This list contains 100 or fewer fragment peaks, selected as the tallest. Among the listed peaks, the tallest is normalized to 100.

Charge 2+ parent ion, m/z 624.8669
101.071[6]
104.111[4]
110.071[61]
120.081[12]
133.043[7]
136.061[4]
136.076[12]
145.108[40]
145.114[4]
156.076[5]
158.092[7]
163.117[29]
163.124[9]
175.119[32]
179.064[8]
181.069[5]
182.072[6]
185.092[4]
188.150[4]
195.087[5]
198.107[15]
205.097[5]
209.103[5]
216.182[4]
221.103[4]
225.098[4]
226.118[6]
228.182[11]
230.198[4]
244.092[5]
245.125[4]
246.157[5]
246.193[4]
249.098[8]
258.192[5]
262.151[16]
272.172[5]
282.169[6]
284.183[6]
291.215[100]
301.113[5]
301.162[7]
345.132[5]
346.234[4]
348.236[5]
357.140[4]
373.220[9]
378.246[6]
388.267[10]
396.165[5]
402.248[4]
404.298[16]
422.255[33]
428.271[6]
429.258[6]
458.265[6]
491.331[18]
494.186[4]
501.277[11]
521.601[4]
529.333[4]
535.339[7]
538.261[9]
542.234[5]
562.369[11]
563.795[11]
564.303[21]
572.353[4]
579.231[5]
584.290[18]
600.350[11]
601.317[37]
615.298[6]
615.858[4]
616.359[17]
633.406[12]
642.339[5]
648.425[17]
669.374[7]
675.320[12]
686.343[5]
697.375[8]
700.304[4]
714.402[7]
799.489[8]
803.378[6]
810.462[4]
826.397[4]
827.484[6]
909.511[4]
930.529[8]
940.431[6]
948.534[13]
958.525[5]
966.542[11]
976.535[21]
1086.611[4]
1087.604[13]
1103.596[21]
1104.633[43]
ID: [iTRAQ4plex]-RGQDLIMK[iTRAQ4plex]
Confidence: 0.98
Formula: C48[13C]6H97N15[15N]2O14S
Theoretical neutral mass: 1247.7264 Da
Share of listed intensity explained: 33%
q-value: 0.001
Measured neutral mass: 1247.719 Da
Order not shown by the fragments: G2-D4
Fragment annotation:
ion	m/z
y1	291.215
cleaved tag	145.108
b4	601.317
y2	422.255
b4-NH3	584.290
p-NH3^2	616.359
y4	648.425
y7	948.534
y5-H2O^2	373.220
a6	799.489
a7	930.529
b5-NH3	697.375
b5	714.402
y3	535.339
b4^2	301.162
imm Q	101.071
b6	827.484
b7	958.525
GQD internal	301.113
b6-NH3	810.462

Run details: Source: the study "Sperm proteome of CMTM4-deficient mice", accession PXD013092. Species sampled: Mus musculus. Recorded for this sample: material: sperm; itraq mix: Cmtm4 knockout and wild type. Proteins were subjected to digestion with trypsin. The peptides were measured on Q Exactive.